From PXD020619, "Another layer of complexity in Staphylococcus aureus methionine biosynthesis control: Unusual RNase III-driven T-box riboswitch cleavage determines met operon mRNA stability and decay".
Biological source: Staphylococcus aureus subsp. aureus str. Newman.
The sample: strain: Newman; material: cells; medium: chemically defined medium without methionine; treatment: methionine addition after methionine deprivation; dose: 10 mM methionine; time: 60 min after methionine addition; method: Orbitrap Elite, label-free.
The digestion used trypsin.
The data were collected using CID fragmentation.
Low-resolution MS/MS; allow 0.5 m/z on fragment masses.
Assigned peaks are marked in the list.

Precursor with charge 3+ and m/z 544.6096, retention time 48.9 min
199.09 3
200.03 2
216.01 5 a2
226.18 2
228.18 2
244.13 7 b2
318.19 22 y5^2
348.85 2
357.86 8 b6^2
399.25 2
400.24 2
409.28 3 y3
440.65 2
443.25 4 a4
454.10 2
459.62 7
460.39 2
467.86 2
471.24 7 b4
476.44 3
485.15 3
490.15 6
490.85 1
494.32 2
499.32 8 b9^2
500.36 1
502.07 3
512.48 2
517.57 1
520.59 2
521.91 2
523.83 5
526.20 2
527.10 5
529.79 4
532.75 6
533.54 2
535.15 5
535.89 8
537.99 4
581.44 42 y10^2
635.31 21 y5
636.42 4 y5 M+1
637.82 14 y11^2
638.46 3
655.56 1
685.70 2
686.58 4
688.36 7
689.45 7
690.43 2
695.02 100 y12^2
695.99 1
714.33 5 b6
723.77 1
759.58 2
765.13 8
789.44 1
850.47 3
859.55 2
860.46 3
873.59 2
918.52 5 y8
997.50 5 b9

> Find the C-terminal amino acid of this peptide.
Arginine [R].

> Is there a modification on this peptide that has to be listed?
Yes, record carbamidomethylation on the N-terminus.

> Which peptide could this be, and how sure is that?
[+57.0215]-GENISRPSVPESFR, probability 85%; none of these, probability 15%

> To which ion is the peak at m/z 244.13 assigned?
m/z 244.13 is assigned as b2, that is, the first 2 residues (GE), charge 1+.

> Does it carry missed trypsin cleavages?
Zero.

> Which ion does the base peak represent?
The peak at m/z 695.02 is the ion y12^2, which here means the last 12 residues (NISRPSVPESFR), charge 2+.